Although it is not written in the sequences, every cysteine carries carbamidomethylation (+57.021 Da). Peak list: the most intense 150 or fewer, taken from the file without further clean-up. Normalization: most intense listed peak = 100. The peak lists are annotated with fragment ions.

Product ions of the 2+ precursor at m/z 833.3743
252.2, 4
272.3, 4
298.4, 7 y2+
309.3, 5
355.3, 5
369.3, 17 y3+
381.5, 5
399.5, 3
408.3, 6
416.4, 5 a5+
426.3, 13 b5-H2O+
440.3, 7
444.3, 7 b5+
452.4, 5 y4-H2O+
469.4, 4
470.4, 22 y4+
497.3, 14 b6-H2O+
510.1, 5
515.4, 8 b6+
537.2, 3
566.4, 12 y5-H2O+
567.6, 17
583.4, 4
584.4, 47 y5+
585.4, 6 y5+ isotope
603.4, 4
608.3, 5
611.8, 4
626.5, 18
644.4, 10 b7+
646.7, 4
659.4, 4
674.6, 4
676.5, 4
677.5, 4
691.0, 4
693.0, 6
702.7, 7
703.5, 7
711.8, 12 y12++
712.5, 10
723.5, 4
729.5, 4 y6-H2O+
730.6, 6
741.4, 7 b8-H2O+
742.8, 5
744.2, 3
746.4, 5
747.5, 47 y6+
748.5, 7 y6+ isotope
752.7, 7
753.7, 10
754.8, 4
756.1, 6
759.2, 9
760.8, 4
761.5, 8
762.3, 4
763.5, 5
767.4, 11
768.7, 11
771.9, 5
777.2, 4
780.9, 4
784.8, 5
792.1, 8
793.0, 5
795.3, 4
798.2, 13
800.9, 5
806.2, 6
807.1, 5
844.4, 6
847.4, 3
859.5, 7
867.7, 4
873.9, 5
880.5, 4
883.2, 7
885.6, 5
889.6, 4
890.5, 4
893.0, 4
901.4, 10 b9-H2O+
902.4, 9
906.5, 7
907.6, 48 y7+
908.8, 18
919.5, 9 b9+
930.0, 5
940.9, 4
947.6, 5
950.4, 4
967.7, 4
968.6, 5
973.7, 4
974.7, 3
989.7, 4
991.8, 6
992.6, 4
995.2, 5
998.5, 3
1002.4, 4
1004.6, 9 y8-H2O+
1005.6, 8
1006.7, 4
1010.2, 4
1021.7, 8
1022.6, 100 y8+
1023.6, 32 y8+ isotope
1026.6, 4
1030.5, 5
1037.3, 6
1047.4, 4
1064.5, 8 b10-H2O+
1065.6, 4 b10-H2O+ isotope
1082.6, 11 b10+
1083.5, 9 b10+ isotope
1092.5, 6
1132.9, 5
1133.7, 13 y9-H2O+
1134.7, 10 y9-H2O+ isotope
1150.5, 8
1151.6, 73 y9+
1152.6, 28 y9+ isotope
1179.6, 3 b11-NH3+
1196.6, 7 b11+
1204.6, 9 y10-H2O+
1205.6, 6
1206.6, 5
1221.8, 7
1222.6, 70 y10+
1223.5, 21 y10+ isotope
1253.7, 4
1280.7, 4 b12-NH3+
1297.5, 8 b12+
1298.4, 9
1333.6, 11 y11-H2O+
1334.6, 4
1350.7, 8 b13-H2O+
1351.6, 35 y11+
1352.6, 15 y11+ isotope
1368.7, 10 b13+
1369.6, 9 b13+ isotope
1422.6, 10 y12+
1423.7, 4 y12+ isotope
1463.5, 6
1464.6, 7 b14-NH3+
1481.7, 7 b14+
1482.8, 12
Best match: GSVAEAEDCYNTALR(+10)
Match probability: 0.99
PTMs: a heavy SILAC label on R15; Molecular formula: C61[13C]6H106N16[15N]4O27S; Calculated monoisotopic mass: 1664.7340 Da; Precursor mass error: +0.0 ppm; Matched intensity: 59%; Source protein: UDP-N-acetylglucosamine--peptide N-acetylglucosaminyltransferase 110 kDa subunit (Ogt, Q8CGY8); Protein positions: 307-321; Residues the ladder does not order: G1-V3

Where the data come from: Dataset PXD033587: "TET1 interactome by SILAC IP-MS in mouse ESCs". Species of origin: Mus musculus. Proteolysis was carried out with trypsin. Peptides were fragmented with CID and the spectra were recorded on LTQ Orbitrap Velos. Expect fragment mass errors of up to 0.5 m/z.